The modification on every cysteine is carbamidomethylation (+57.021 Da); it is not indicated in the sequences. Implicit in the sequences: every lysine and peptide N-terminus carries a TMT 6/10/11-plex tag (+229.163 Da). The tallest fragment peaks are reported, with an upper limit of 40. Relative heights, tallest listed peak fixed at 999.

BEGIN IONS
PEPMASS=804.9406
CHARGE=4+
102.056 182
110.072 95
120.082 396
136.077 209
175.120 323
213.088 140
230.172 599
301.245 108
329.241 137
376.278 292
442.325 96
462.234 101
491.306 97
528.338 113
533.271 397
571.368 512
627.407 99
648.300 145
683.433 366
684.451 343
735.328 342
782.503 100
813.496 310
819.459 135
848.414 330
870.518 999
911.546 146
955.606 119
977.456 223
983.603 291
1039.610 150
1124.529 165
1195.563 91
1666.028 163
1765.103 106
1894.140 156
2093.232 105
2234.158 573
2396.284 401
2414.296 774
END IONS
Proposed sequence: VLEIEGLPDLKVEQAFELSDASAER - 99%
Modified residues: only the fixed ones
Monoisotopic mass: 3215.7331 Da
Precursor error: +0.1 ppm
Matched intensity: 77%
Bonds covered: 19 of 24
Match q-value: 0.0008
Source protein: Aconitate hydratase B (acnB, Q0K3Q9)
Position in protein: 581-605
Measured neutral mass: 3215.733 Da
Interpreted peaks: E immonium (102.056), F immonium (120.082), y1 (175.120), internal PD (213.088), whole tag (230.172), a1 (301.245), b1 (329.241), b2 (442.325), y4 (462.234), y5 (533.271), b3 (571.368), y6 (648.300), internal PDLK (683.433), b4 (684.451), y7 (735.328), internal PDLKV (782.503), b5 (813.496), y8 (848.414), b6 (870.518), internal PDLKVE (911.546), a7 (955.606), y9 (977.456), b7 (983.603), y10 (1124.529), y11 (1195.563), b11 (1666.028), b12 (1765.103), b13 (1894.140), b15 (2093.232), y18 (2234.158)

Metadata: Derived from Cupriavidus necator H16. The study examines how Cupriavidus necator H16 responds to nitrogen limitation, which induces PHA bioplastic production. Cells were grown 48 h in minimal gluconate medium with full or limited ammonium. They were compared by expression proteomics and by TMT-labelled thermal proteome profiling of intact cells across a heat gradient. Sample conditions: strain: H16; material: cells. Protein cleavage by trypsin. These spectra were measured on Q Exactive. Where isotope peaks gave a fragment's charge, it was converted to its singly charged m/z.